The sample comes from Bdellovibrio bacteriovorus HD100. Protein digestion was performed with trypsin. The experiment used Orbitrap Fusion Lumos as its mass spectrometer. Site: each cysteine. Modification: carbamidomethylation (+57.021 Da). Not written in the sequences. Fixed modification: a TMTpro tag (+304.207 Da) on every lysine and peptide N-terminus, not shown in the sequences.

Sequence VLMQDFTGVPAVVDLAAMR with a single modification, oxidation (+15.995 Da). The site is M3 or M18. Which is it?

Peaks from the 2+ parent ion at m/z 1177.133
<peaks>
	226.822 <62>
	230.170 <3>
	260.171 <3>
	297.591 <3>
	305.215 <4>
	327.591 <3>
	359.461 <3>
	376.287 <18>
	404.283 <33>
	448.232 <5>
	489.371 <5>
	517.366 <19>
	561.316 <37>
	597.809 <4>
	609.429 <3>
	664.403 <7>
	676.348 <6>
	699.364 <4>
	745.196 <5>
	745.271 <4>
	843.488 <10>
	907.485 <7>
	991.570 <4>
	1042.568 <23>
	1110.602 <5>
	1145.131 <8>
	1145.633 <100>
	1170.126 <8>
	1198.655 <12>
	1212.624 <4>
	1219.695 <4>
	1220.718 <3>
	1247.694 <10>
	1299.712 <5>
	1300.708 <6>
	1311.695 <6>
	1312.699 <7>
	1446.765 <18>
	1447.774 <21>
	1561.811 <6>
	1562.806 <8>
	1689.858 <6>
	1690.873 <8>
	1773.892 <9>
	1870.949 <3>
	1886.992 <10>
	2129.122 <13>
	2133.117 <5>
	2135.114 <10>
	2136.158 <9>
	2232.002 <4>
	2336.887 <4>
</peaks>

Site assignment: M3 (VLM[+15.9949]QDFTGVPAVVDLAAMR). For y5 at 561.316, y10 at 1042.568 and y12 at 1198.655, M3 gives a match and placement on M18 gives none.

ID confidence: 0.99
Ions assigned: y4 (448.23) | y5 +L (561.32) | y6 +D (676.35) | y10 (1042.57) | y12 +GV (1198.66) | y13 +T (1299.71) | y14 +F (1446.77) | y15 +D (1561.81) | y16 +Q (1689.86) | b1 +V (404.28) | b2 +L (517.37) | b3 +M[+15.9949] (664.40) | b5 +QD (907.49) | b8 +FTG (1212.62) | b9 +V (1311.70) | b5-CH4SO (843.49) | b9-CH4SO (1247.69) | a1 (376.29) | a2 (489.37) | precursor-CH4SO++ (1145.13) | intact tag (305.22) | y13 isotope (1300.71) | b9 isotope (1312.70) | y14 isotope (1447.77) | y15 isotope (1562.81) | y16 isotope (1690.87)